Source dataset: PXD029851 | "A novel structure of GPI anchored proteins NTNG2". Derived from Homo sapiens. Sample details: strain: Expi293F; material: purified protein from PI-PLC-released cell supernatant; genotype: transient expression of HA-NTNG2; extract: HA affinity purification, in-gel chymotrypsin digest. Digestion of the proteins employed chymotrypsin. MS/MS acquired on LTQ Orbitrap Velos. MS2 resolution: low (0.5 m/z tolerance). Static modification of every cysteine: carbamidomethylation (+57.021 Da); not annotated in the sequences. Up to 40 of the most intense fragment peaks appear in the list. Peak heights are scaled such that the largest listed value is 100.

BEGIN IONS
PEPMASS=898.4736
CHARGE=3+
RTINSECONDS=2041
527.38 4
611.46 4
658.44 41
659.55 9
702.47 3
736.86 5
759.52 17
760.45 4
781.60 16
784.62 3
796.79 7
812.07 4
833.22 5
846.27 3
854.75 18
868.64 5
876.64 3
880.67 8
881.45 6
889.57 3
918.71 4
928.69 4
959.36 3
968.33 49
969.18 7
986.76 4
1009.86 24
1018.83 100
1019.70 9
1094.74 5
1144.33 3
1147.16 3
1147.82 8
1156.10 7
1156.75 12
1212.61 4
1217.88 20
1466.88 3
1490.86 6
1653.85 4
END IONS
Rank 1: VALVPQEEELDDQKIQVTPPGFQL
Estimated probability: 90%
Mods: none
Monoisotopic mass: 2692.3960 Da
Precursor error: +1.1 ppm
Explained intensity: 69%
Cleavages seen: 8 of 23
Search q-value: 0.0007
Protein match: X-ray repair cross-complementing protein 6 (XRCC6, P12956)
Protein's organism: Homo sapiens
Residues the ladder does not order: V1-V4, P5-Q13, K14-I15, P19-G21, Q23-L24
Explained peaks: {"658.44": "y6", "659.55": "y6 isotope", "759.52": "y7", "760.45": "y7 isotope", "784.62": "y14-H2O^2", "854.75": "b15^2", "918.71": "b16^2", "968.33": "b17^2", "986.76": "y9", "1009.86": "b18-H2O^2", "1018.83": "b18^2", "1144.33": "b21^2", "1147.16": "y20-H2O^2", "1156.10": "y20^2", "1217.88": "b22^2", "1466.88": "b13"}